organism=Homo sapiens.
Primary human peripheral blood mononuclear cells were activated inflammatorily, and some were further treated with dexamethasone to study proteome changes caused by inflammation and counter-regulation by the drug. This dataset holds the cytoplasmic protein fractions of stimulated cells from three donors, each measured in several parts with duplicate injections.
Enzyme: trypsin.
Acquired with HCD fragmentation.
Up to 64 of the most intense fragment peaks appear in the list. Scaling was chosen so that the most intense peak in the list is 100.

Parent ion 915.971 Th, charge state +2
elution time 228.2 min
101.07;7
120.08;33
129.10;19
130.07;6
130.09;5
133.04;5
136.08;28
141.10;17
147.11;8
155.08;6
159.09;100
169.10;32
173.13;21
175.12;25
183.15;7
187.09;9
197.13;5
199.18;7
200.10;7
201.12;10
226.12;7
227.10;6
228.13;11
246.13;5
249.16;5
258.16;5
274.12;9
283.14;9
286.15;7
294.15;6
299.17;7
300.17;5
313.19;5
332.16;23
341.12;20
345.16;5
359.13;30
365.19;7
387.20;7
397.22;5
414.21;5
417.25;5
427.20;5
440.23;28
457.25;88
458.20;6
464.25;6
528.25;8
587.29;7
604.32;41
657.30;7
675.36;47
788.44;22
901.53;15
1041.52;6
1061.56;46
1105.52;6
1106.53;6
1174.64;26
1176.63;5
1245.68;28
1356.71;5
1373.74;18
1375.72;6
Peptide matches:
  GDWVQAIC(cam)LLAFPGQR (0.99)
Calculated monoisotopic mass: 1829.9247 Da; Share of listed intensity explained: 70%
Annotation: 101.07 = imm. Q; 120.08 = imm. F; 133.04 = imm. C(cam); 155.08 = int(PG); 159.09 = imm. W; 175.12 = y1+; 200.10 = int(QA); 228.13 = int(VQ); 246.13 = int(IC(cam)-CO); 274.12 = int(IC(cam)); 283.14 = int(PGQ); 286.15 = y2-NH3+; 299.17 = int(VQA); 313.19 = int(QAI); 341.12 = b3-H2O+; 345.16 = int(AIC(cam)); 359.13 = b3+; 387.20 = int(IC(cam)L); 414.21 = int(WVQ); 440.23 = y4-NH3+; 457.25 = y4+; 458.20 = b4+; 587.29 = y5-NH3+; 604.32 = y5+; 657.30 = b6+; 675.36 = y6+; 788.44 = y7+; 901.53 = y8+; 1061.56 = y9+; 1174.64 = y10+; 1245.68 = y11+; 1356.71 = y12-NH3+; 1373.74 = y12+